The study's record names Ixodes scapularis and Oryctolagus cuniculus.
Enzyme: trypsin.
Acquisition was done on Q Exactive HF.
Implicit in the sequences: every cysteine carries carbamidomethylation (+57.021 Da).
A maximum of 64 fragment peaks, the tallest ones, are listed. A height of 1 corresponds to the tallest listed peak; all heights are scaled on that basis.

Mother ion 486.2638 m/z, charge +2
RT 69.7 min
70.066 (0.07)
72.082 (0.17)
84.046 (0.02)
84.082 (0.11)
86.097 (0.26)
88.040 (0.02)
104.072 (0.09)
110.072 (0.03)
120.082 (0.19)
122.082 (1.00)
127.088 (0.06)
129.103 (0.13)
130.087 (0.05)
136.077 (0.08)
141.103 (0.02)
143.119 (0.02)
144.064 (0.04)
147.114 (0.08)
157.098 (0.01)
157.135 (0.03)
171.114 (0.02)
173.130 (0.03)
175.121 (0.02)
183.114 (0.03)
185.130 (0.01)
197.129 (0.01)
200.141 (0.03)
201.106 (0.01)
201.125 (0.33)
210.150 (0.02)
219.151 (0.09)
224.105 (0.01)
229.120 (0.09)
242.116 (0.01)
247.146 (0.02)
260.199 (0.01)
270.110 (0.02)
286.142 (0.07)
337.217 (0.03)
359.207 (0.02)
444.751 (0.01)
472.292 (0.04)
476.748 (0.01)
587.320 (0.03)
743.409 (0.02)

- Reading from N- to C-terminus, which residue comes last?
  Arginine (R)

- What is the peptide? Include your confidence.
  1. DLGVDISPR | 99%

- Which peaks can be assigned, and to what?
  201.125	a(2)
86.097	imm. L/I
72.082	imm. V
229.120	b(2)
286.142	b(3)
70.066	imm. P
472.292	y(4)
587.320	y(5)
88.040	a(1)
175.121	y(1)
359.207	y(3)
743.409	y(7)

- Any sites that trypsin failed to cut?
  There are none.

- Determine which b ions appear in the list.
  b2 and b3.

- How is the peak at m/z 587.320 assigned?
  You are looking at y(5) at m/z 587.320, which corresponds to the last 5 residues (DISPR), charge 1+.